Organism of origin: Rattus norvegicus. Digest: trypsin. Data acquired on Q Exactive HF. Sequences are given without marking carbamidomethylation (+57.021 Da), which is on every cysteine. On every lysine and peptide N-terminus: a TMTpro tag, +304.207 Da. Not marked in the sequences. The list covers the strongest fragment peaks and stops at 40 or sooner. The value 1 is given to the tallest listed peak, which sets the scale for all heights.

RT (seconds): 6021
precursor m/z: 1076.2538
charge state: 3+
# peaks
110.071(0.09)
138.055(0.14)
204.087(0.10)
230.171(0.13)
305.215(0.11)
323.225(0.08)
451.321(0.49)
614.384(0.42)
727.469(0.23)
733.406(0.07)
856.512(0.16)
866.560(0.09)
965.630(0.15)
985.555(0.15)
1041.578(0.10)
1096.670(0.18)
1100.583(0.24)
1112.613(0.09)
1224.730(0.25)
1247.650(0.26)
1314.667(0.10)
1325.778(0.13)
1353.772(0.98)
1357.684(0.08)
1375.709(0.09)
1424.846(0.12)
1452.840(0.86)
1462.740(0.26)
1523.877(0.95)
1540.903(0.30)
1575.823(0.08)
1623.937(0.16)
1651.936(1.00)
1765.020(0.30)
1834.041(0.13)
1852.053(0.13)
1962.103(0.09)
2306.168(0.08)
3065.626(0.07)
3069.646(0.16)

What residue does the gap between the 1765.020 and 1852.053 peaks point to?
The step is 87.033; serine (S) has residue mass 87.032 and matches it.

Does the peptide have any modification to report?
Negative.

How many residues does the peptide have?
The peptide has 19 residues.

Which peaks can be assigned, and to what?
305.215 is intact tag, 451.321 is y1, 614.384 is y2, 727.469 is y3, 856.512 is y4, 866.560 is b2, 965.630 is b3, 985.555 is y5, 1096.670 is b4, 1100.583 is y6, 1224.730 is b5, 1247.650 is y7, 1325.778 is a6, 1353.772 is b6, 1375.709 is y8, 1424.846 is a7, 1452.840 is b7, 1462.740 is y9, 1523.877 is b8, 1575.823 is y10, 1623.937 is a9, 1651.936 is b9, 1765.020 is b10, 1834.041 is b11-H2O, 1852.053 is b11, 1962.103 is b12-H2O

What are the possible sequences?
- KEVMQEVAQLSQFDEELYK, probability 99%

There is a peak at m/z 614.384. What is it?
m/z 614.384 is assigned as y2, that is, the last 2 residues (YK), charge 1+.

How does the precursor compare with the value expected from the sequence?
The error is -0.5 ppm relative to the theoretical m/z of 1076.2544.

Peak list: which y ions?
y1, y2, y3, y4, y5, y6, y7, y8, y9 and y10.

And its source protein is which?
Serine--tRNA ligase, cytoplasmic (Sars1, Q6P799), residues 231 to 249.